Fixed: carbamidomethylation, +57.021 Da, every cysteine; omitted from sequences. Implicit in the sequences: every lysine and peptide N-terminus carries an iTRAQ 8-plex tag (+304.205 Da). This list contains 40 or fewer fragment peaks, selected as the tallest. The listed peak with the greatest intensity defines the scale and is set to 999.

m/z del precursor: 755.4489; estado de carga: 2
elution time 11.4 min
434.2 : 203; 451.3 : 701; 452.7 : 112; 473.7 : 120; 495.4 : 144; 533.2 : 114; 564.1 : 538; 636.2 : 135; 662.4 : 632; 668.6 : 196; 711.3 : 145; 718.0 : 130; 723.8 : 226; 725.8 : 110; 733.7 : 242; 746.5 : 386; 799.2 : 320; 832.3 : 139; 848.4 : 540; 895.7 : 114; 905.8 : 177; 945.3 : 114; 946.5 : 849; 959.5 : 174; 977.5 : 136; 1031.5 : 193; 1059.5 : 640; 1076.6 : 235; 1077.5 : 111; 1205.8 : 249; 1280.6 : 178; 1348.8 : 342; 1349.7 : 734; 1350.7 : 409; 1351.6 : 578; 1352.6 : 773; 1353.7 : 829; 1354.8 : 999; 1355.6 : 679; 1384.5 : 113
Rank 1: EVEHFIK [almost certain, 99%]
Mods: only the fixed ones; Molecular formula: C56[13C]14H112N16[15N]2O18; Matched intensity: 44%; Bonds covered: 6 of 6; Source protein: Delta(7)-sterol 5(6)-desaturase ERG3 (ERG3, P32353); Position in protein: 338-344; Precursor neutral mass: 1508.883 Da; Residues whose order the peaks leave open: none
Labelled peaks: 434.2 is b1, 451.3 is y1, 473.7 is b5 2+, 533.2 is b2, 564.1 is y2, 662.4 is b3, 711.3 is y3, 746.5 is prec-H2O 2+, 799.2 is b4, 848.4 is y4, 946.5 is b5, 959.5 is y5-H2O, 977.5 is y5, 1031.5 is a6, 1059.5 is b6, 1076.6 is y6, 1077.5 is y6 13C

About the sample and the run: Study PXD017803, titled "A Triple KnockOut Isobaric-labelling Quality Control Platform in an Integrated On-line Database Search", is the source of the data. Sample from Saccharomyces cerevisiae. The peptides come from proteins digested with trypsin. The spectra were recorded with CID fragmentation. Fragment m/z values are accurate only to about 0.5.